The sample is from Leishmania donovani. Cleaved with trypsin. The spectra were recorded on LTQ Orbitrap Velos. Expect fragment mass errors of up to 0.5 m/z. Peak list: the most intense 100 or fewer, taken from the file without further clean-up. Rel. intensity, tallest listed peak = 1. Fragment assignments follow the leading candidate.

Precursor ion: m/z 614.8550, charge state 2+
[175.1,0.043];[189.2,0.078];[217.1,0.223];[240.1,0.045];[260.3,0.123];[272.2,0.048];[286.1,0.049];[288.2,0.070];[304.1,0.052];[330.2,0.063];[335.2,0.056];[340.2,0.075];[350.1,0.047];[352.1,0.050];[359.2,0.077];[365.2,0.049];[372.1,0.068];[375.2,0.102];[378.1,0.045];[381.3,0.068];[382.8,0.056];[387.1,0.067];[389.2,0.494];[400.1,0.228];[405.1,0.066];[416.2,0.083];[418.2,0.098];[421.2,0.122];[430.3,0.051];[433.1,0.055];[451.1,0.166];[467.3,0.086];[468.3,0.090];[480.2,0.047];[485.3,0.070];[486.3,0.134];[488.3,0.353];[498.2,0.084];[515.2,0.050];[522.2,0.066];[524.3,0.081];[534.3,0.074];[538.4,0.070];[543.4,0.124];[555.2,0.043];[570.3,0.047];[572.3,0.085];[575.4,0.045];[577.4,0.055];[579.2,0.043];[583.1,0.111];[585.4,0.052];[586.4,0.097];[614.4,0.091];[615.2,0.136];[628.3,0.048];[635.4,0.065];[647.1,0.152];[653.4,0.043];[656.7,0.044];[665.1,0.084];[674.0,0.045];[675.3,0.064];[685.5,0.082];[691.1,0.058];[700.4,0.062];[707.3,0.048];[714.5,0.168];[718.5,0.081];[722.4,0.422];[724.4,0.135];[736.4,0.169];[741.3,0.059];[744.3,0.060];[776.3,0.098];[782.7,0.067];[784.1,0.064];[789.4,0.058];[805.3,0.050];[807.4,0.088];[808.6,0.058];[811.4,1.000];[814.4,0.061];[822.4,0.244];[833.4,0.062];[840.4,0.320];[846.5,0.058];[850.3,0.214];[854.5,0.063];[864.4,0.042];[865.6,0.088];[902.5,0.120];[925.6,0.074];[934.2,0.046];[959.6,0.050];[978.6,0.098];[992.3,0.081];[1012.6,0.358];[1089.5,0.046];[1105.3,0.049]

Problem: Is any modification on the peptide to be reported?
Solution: No, none to report.

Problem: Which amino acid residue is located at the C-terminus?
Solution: R (arginine).

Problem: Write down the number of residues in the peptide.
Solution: 11 amino acid residues.

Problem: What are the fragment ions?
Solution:
175.1 y1
189.2 a2
217.1 b2
286.1 b3-H2O
288.2 y2
304.1 b3
389.2 y3
400.1 b4-H2O
418.2 b4
488.3 y4
515.2 b5
628.3 b6
714.5 y6
724.4 b7-NH3
741.3 b7
811.4 y7
822.4 b8-H2O
840.4 b8
925.6 y8
1012.6 y9

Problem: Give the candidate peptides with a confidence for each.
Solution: SESNPLLVTIR
Match confidence: 0.99

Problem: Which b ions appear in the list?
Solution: b2, b3, b4, b5, b6, b7 and b8.

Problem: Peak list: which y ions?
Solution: y1, y2, y3, y4, y6, y7, y8 and y9.